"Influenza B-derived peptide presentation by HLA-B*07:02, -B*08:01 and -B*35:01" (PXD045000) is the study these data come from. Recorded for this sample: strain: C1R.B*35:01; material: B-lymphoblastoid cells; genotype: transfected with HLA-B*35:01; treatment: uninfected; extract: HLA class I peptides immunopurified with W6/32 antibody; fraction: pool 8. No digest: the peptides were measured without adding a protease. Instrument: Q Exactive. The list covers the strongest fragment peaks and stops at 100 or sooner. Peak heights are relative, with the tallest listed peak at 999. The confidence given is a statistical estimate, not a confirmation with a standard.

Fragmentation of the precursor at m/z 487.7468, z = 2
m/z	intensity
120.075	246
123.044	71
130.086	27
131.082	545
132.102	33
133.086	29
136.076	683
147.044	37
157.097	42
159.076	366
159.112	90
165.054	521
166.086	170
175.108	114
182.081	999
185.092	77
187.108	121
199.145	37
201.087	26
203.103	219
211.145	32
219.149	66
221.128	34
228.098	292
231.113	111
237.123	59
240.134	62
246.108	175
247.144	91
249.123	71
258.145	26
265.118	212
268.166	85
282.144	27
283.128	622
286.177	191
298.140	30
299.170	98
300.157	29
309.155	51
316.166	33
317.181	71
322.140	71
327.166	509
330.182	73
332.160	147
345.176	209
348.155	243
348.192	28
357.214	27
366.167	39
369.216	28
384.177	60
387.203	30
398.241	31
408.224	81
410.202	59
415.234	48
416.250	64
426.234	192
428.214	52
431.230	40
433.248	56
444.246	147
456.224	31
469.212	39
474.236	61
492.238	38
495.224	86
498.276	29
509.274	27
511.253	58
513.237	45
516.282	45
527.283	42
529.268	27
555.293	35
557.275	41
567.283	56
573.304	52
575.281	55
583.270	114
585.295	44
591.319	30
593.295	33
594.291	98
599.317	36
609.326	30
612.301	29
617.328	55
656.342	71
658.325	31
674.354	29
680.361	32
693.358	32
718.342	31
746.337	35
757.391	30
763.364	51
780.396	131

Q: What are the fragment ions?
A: 182.081 y1; 136.076 imm(Y); 283.128 y2; 131.082 a2; 327.166 b4-H2O; 159.076 b2; 228.098 b3-H2O; 203.103 int TT; 265.118 y2-H2O; 345.176 b4; 426.234 b5-H2O; 286.177 int SVV; 246.108 b3; 444.246 b5; 187.108 int SV; 175.108 int TT-CO; 231.113 int FT-H2O; 247.144 int VF; 159.112 int SV-CO; 268.166 int SVV-H2O; 185.092 int TT-H2O; 330.182 int VFT-H2O; 249.123 int FT; 317.181 a4; 219.149 int VF-CO; 416.250 a5; 240.134 int ASV-H2O; 384.177 y3; 433.248 int SVVF; 573.304 b6-H2O; 513.237 y4-H2O; 366.167 y3-H2O; 199.145 int VV; 221.128 int FT-CO; 591.319 b6; 612.301 y5-H2O; 674.354 b7-H2O; 348.192 int VFT; 357.214 int ASVV; 258.145 int ASV

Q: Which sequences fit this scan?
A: SASVVFTTY - very high

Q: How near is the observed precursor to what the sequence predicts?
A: Compared with the calculated m/z (487.7451), the error amounts to +3.5 ppm.

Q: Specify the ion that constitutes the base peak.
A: m/z: 182.081 | Ion: y1 | Description: the last residue (Y), charge 1+